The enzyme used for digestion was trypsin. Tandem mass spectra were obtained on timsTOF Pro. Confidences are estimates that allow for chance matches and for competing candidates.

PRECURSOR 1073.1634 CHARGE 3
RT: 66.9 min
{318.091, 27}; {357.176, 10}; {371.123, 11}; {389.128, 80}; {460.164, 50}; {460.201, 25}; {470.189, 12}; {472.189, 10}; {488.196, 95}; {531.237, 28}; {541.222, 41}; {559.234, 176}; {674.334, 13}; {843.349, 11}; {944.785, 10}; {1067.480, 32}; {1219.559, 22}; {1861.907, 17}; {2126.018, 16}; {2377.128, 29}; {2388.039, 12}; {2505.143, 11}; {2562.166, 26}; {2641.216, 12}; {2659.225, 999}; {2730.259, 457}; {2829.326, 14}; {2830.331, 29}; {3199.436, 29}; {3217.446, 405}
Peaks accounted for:
1219.56 y11
674.33 y12^2+ +K
1861.91 y16
2126.02 y18 +TY
2505.14 y21 +ESY
2562.17 y22 +G
2659.23 y23 +P
2730.26 y24 +A
2829.33 y25 +V
318.09 b3 +SDD
389.13 b4 +A
488.20 b5 +V
559.23 b6 +A
2388.04 b21
2641.22 y23-18
371.12 b4-18
470.19 b5-18
541.22 b6-18
460.20 a5
531.24 a6
1067.48 p-17^3+
3217.45 p
357.18 int(DAVA)
2830.33 y25 isotope
Proposed sequence: SDDAVAPGESYTYTWQVKPEYAPTEADAR
Assignment confidence: 90%
PTMs: none
Formula: C142H205N35O51
Calculated mass: 3216.4524 Da
Error: +5.0 ppm
Matched intensity: 95%
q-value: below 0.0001
Observed mass: 3216.468 Da